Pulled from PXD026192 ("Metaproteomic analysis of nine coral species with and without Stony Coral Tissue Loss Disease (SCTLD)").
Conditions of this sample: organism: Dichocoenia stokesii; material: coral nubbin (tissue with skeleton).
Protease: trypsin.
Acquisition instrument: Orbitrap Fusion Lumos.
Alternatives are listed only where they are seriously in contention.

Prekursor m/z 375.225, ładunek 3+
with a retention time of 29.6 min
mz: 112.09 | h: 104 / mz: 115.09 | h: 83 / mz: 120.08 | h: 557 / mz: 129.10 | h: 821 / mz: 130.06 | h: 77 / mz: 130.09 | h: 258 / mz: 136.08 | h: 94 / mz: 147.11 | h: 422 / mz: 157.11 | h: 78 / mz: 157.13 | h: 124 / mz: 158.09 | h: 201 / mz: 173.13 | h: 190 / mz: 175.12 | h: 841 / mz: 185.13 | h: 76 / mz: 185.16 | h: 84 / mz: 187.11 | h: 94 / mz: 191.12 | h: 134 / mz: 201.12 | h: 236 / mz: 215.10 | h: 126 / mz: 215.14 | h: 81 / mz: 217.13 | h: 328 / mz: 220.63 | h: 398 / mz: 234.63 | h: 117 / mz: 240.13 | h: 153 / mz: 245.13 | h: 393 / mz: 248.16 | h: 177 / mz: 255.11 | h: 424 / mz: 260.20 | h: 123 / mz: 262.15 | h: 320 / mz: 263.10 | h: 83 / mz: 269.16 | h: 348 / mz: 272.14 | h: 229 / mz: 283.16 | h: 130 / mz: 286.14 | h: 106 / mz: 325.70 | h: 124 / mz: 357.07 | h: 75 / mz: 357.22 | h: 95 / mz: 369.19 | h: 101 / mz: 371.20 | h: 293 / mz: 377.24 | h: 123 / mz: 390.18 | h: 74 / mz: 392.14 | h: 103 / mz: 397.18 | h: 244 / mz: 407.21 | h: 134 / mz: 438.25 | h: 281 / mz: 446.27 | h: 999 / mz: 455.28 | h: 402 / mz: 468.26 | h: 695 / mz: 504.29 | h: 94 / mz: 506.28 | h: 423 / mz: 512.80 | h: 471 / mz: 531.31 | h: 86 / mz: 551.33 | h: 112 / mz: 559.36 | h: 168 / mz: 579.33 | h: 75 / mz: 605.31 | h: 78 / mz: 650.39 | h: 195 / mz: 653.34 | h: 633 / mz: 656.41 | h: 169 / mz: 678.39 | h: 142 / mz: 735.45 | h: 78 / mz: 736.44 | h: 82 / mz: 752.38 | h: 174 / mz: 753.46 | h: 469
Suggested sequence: VN[Deamidated]RPPLALSR
Probability correct: 99%
Alternative assignments: n/a
Mods: deamidation on N2
Monoisotopic mass: 1122.6509 Da
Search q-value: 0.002
Measured neutral mass: 1122.653 Da
Peaks accounted for:
immonium R-NH3: 112.09
y1-H2O: 157.11
int(LA-CO): 157.13
y1-NH3: 158.09
int(LS-CO): 173.13
y1: 175.12
int(LA): 185.13
a2: 187.11
int(LS): 201.12
b2: 215.10
b4^2: 234.63
y2-NH3: 245.13
y2: 262.15
int(N[Deamidated]R): 272.14
b5^2: 283.16
y3-H2O: 357.22
int(N[Deamidated]RP): 369.19
b3: 371.20
y7^2: 377.24
y4: 446.27
y8^2: 455.28
b4: 468.26
y9-NH3^2: 504.29
y9^2: 512.80
y5: 559.36
y6: 656.41
b6: 678.39
y7-H2O: 735.45
y7-NH3: 736.44
y7: 753.46